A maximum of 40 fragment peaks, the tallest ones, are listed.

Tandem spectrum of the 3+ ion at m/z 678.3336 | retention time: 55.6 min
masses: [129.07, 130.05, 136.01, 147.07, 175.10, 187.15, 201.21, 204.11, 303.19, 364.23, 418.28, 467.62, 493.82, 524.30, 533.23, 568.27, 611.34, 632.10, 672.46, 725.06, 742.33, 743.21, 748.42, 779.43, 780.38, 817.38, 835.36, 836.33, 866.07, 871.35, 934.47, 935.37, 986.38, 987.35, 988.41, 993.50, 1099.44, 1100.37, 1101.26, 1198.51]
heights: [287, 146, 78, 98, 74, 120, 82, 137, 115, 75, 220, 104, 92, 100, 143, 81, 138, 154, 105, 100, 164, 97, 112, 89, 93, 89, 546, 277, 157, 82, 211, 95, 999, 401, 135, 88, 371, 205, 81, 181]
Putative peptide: [Gln->pyro-Glu]-QLRTEMEDLVSSKDDVGK
Confidence: confident, 99%
Modified residues: cyclisation to pyroglutamate on the N-terminus
Formula: C84H141N23O33S
Matched intensity: 83%
Bond coverage: 12 of 17
Precursor neutral mass: 2031.979 Da
Fragment ions: 147.07 [y1]; 204.11 [y2]; 303.19 [y3]; 418.28 [y4]; 533.23 [y5]; 748.42 [y7]; 835.36 [y8]; 934.47 [y9]; 467.62 [y9^2+]; 524.30 [y10^2+]; 611.34 [b5]; 742.33 [b6]; 871.35 [b7]; 986.38 [b8]; 493.82 [b8^2+]; 1099.44 [b9]; 1198.51 [b10]; 866.07 [b15^2+]; 129.07 [y1-18]; 187.15 [y2-17]; 817.38 [y8-18]; 364.23 [b3-17]; 672.46 [parent-18^3+]; 743.21 [b6 isotope]; 836.33 [y8 isotope]; 935.37 [y9 isotope]; 987.35 [b8 isotope]; 1100.37 [b9 isotope]

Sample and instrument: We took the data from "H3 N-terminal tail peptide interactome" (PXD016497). Biological source: Xenopus laevis. Experimental condition: material: egg extract; extract: biotinylated H3.3 N-terminal tail peptide pull-down, streptavidin beads. The digestion used trypsin. Recorded with HCD fragmentation (instrument: Orbitrap Fusion). Fragment tolerance: 0.5 m/z.